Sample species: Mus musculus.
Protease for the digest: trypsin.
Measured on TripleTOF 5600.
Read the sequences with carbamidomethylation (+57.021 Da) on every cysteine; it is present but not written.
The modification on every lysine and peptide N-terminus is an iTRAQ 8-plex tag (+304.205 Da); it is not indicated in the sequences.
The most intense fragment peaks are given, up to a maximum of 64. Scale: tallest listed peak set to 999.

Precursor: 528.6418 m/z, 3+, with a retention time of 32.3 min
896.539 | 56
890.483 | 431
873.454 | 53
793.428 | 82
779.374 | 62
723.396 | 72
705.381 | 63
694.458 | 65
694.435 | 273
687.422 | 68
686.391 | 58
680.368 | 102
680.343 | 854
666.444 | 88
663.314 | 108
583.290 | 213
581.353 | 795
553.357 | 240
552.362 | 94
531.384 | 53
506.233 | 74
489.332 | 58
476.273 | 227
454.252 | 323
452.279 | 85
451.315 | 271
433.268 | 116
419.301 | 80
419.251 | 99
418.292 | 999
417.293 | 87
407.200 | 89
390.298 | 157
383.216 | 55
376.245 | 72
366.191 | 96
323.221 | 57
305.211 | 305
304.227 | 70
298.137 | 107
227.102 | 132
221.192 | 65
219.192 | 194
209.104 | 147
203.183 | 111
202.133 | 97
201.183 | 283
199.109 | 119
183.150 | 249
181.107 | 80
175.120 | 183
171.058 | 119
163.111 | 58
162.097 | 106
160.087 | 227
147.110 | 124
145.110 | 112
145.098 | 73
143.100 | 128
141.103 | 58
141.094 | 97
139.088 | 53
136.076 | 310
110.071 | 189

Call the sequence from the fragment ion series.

Taking the precursor at m/z 528.6418 with its charge of 3+, we get a neutral mass of 1582.904 Da.

Series: y; read from: C-terminus; start: water plus a proton (19.018):
y1 175.120: +156.102 = R
y3 383.216: +208.096 = tentatively A + H, order unknown
y4 454.252: +71.036 = A
y5 583.290: +129.038 = E
y6 680.343: +97.053 = P
y7 793.428: +113.085 = L/I
y8 890.483: +97.055 = P
Intact peptide (MH+) less the final y ion: 693.43 = an unread stretch

b ions, from the N-terminus, starting at a proton (1.007):
b1 418.292: +417.285 = L/I with the terminal +304.21
b2 581.353: +163.061 = Y
b3 694.435: +113.082 = L/I

Result: LYLPLPEA[208.096]R, incomplete where a mass is shown. Any L could be I.

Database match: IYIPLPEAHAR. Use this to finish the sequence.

HA accounts for the 208.096 gap (calc. 208.096).
Peptide mass: 1582.914 Da (calculated).

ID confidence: 99%
Interpreted peaks:
| m/z | ion |
|---|---|
| 110.07 | Imm-H |
| 136.08 | Imm-Y |
| 175.12 | y1 |
| 181.11 | int AH-CO |
| 209.10 | int AH |
| 227.10 | int PE |
| 298.14 | int PEA |
| 305.21 | intact tag |
| 366.19 | y3-NH3 |
| 383.22 | y3 |
| 390.30 | a1 |
| 418.29 | b1 |
| 454.25 | y4 |
| 506.23 | int PEAHA |
| 553.36 | a2 |
| 581.35 | b2 |
| 583.29 | y5 |
| 663.31 | y6-NH3 |
| 666.44 | a3 |
| 680.34 | y6 |
| 694.44 | b3 |
| 793.43 | y7 |
| 873.45 | y8-NH3 |
| 890.48 | y8 |